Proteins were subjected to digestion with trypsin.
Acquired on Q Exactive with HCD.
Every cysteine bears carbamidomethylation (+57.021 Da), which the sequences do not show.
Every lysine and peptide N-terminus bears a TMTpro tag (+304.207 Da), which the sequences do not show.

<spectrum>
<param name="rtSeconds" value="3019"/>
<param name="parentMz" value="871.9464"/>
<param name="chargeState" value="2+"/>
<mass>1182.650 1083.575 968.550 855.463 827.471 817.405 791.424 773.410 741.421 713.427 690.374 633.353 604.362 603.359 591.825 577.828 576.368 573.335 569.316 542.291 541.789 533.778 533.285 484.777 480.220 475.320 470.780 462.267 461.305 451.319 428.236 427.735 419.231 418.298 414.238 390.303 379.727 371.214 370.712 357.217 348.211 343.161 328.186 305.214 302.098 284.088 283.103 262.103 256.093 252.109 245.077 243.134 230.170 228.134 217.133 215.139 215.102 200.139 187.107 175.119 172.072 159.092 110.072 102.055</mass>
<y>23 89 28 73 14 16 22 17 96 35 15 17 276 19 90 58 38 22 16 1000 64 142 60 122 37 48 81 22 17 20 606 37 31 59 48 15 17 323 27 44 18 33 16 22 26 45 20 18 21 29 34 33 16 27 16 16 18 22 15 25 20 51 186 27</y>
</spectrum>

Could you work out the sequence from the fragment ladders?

Given a precursor m/z of 871.9464 and a charge of 2+, the neutral mass equals 1741.878 Da.

Reading the b ions from the N-terminus, with a proton (1.007) as the start:
b1 418.298: +417.291 = L/I with the terminal +304.21
b2 475.320: +57.022 = G
b3 604.362: +129.042 = E
b4 741.421: +137.059 = H
b5 855.463: +114.042 = N
b6 968.550: +113.087 = L/I
b7 1083.575: +115.025 = D
b8 1182.650: +99.075 = V
Interval from the last b ion to the full peptide (MH+ less H2O): 542.22 = a gap that this step does not resolve

Combined: LGEHNLDV{542.22}. These steps give only the mass of each gap. L stands for leucine or isoleucine, which have the same mass.

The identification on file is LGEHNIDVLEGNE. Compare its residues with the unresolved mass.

- LEGNE: calculated 542.234, observed 542.22
Calculated mass 1741.881 Da; observed 1741.878 Da.

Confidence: 0.99
Interpreted peaks: immonium E = 102.055; immonium H = 110.072; internal GN = 172.072; internal DV-28 = 187.107; internal NI-28 = 200.139; internal DV = 215.102; internal LE-28 = 215.139; internal NI = 228.134; internal LE = 243.134; y2-17 = 245.077; internal HN = 252.109; y2 = 262.103; y3-17 = 302.098; intact tag = 305.214; internal IDV = 328.186; internal NID = 343.161; a1 = 390.303; b1 = 418.298; b2 = 475.320; internal HNID = 480.220; b6(2+) = 484.777; b7-18(2+) = 533.285; b7-17(2+) = 533.778; b7(2+) = 542.291; a3 = 576.368; b8(2+) = 591.825; b3 = 604.362; a4 = 713.427; b4 = 741.421; a5 = 827.471; b5 = 855.463; b6 = 968.550; b7 = 1083.575; b8 = 1182.650